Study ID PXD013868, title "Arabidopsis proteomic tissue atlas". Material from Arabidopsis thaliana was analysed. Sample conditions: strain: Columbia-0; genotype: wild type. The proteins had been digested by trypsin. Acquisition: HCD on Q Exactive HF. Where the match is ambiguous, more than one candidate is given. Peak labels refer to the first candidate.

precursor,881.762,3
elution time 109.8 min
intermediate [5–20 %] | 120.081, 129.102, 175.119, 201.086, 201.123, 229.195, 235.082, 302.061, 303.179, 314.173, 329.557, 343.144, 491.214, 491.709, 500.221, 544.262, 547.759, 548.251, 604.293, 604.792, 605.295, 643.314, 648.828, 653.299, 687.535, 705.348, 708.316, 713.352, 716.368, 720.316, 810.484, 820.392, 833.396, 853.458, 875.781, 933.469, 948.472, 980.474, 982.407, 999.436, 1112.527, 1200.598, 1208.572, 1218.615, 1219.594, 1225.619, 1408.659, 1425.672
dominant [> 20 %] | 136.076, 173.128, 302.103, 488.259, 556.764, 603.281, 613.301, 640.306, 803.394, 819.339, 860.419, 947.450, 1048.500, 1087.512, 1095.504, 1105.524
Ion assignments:
imm Y	136.076
SL-28 internal	173.128
y(1)	175.119
AE internal	201.086
SL internal	201.123
y(2)	303.179
LAE internal	314.173
y(4)	488.259
b(8)-18^2	491.214
b(8)-17^2	491.709
b(8)^2	500.221
y(11)-18^2	544.262
b(9)-18^2	547.759
b(9)-17^2	548.251
b(9)^2	556.764
y(5)	603.281
b(10)-18^2	604.293
b(10)-17^2	604.792
b(10)-17^2 13C	605.295
b(10)^2	613.301
b(11)-17^2	640.306
b(11)^2	648.828
b(6)	708.316
b(12)^2	713.352
y(6)	716.368
y(7)	803.394
b(7)-17	819.339
y(8)	860.419
y(9)	947.450
b(8)-17	982.407
b(8)	999.436
y(10)	1048.500
y(11)-18	1087.512
b(9)-17	1095.504
y(11)	1105.524
b(9)	1112.527
y(12)-18	1200.598
b(10)-17	1208.572
y(12)	1218.615
b(10)	1225.619
b(12)-17	1408.659
b(12)	1425.672
Sequence: QPDHVMQYLLAELGTSGSLDGQQR
Confidence: 99%
Mods: none | Share of listed intensity explained: 79% | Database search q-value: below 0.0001